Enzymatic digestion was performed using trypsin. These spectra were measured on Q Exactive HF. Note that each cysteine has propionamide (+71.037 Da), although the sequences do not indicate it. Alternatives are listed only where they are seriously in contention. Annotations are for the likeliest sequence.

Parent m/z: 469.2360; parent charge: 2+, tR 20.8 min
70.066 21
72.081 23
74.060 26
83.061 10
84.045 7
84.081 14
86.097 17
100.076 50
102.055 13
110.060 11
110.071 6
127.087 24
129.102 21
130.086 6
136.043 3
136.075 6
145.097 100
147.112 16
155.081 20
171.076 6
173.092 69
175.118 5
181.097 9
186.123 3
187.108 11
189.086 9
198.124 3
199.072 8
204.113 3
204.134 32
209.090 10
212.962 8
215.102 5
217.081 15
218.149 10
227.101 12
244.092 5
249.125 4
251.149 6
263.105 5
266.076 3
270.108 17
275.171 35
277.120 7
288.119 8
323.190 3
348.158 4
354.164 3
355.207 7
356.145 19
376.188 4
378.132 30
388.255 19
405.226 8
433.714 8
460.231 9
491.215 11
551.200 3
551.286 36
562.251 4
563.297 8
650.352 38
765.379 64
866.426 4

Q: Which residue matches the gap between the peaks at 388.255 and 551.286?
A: Gap of 163.031 observed, consistent with residue mass 163.030 for methionine (M) with dioxidation.

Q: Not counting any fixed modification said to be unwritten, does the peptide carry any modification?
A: Yes. Reportable: dioxidation on M5.

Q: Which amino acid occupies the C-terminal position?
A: Lysine, i.e. K.

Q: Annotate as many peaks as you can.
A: 147.112: y1 +K, 204.134: y2 +G, 275.171: y3 +A, 388.255: y4 +I, 551.286: y5 +M(+31.99), 650.352: y6 +V, 765.379: y7 +D, 866.426: y8 +T, 433.714: y8²⁺, 173.092: b2 +AT, 288.119: b3 +D, 129.102: y1-H2O, 130.086: y1-NH3, 186.123: y2-H2O, 187.108: y2-NH3, 155.081: b2-H2O, 270.108: b3-H2O, 145.097: a2, 460.231: p-H2O²⁺, 189.086: TD-CO internal, 199.072: TD-H2O internal, 215.102: DV internal, 217.081: TD internal, 249.125: M(+31.99)I-CO internal, 263.105: VM(+31.99) internal, 277.120: M(+31.99)I internal, 348.158: M(+31.99)IA internal, 376.188: VM(+31.99)I internal, 378.132: DVM(+31.99) internal, 491.215: DVM(+31.99)I internal, 72.081: imm. V, 74.060: imm. T, 84.081: imm. K-NH3, 86.097: imm. L/I

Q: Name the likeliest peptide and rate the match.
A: ATDVM(+31.99)IAGK, fairly high, 90%

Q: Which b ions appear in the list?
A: b2 and b3.

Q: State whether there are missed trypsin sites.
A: No.

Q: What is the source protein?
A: Adenosylhomocysteinase (AHCY, Q3MHL4), residues 206 to 214.